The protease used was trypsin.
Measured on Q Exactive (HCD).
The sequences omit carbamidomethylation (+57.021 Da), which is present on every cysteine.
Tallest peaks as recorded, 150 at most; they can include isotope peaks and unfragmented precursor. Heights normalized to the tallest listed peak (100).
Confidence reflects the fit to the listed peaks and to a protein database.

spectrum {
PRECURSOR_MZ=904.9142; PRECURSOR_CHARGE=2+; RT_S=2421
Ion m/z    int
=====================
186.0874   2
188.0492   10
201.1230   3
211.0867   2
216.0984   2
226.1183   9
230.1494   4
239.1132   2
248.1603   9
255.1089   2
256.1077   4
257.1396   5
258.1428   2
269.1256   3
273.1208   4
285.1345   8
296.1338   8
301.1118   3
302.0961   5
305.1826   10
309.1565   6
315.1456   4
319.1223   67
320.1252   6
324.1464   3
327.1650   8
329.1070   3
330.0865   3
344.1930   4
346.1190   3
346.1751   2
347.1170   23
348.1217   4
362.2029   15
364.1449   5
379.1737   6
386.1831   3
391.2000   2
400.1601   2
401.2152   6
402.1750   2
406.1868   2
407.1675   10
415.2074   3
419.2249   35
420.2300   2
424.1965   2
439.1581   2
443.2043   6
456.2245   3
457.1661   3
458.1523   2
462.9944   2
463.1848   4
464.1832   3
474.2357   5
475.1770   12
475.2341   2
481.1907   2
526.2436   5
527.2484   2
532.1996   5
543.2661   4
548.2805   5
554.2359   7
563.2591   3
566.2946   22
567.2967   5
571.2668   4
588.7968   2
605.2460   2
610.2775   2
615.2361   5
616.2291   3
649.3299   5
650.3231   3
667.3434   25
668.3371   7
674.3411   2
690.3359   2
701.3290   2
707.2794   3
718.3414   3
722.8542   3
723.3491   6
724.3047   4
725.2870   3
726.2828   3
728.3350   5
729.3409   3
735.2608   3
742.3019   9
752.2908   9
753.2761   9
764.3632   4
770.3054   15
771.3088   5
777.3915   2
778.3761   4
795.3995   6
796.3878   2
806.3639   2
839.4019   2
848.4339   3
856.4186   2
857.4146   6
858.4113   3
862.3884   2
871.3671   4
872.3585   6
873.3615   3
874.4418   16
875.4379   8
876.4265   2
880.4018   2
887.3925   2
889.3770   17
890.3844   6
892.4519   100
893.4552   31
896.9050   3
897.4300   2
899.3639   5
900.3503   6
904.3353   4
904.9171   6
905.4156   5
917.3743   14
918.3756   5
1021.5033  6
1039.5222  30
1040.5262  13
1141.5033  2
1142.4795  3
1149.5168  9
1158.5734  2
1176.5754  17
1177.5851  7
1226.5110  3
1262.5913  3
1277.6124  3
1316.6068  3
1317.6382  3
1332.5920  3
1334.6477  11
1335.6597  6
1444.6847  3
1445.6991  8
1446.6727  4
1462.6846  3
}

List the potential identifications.
CWQGTHFPQTFGGGTK, 0.99

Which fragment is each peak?
248.1603: y2 +TK, 305.1826: y3 +G, 362.2029: y4 +G, 419.2249: y5 +G, 566.2946: y6 +F, 667.3434: y7 +T, 795.3995: y8 +Q, 892.4519: y9 +P, 1039.5222: y10 +F, 1176.5754: y11 +H, 588.7968: y11^2+, 1277.6124: y12 +T, 1334.6477: y13 +G, 1462.6846: y14 +Q, 347.1170: b2 +CW, 475.1770: b3 +Q, 532.1996: b4 +G, 770.3054: b6 +TH, 917.3743: b7 +F, 1142.4795: b9 +PQ, 724.3047: b12^2+ +TFG, 230.1494: y2-H2O, 344.1930: y4-H2O, 401.2152: y5-H2O, 548.2805: y6-H2O, 649.3299: y7-H2O, 650.3231: y7-NH3, 777.3915: y8-H2O, 778.3761: y8-NH3, 874.4418: y9-H2O, 1021.5033: y10-H2O, 1158.5734: y11-H2O, 1317.6382: y13-NH3, 1444.6847: y14-H2O, 1445.6991: y14-NH3, 722.8542: y14-H2O^2+, 723.3491: y14-NH3^2+, 329.1070: b2-H2O, 457.1661: b3-H2O, 458.1523: b3-NH3, 615.2361: b5-H2O, 752.2908: b6-H2O, 753.2761: b6-NH3, 899.3639: b7-H2O, 900.3503: b7-NH3, 1226.5110: b10-NH3, 319.1223: a2, 889.3770: a7, 904.9171: precursor^2+, 186.0874: QG internal, 216.0984: GGT internal, 226.1183: PQ internal, 239.1132: TH internal, 257.1396: HF-CO internal, 273.1208: GGGT internal, 285.1345: HF internal, 296.1338: GTH internal, 309.1565: PQT-H2O internal, 315.1456: WQ internal, 327.1650: PQT internal, 386.1831: THF internal, 424.1965: QGTH internal, 443.2043: GTHF internal, 474.2357: FPQT internal, 258.1428: HF-CO internal iso1, 320.1252: a2 iso1, 348.1217: b2 iso1, 420.2300: y5 iso1, 567.2967: y6 iso1, 771.3088: b6 iso1, 875.4379: y9-H2O iso1, 890.3844: a7 iso1, 893.4552: y9 iso1, 905.4156: precursor^2+ iso1, 918.3756: b7 iso1, 1040.5262: y10 iso1, 1177.5851: y11 iso1, 1335.6597: y13 iso1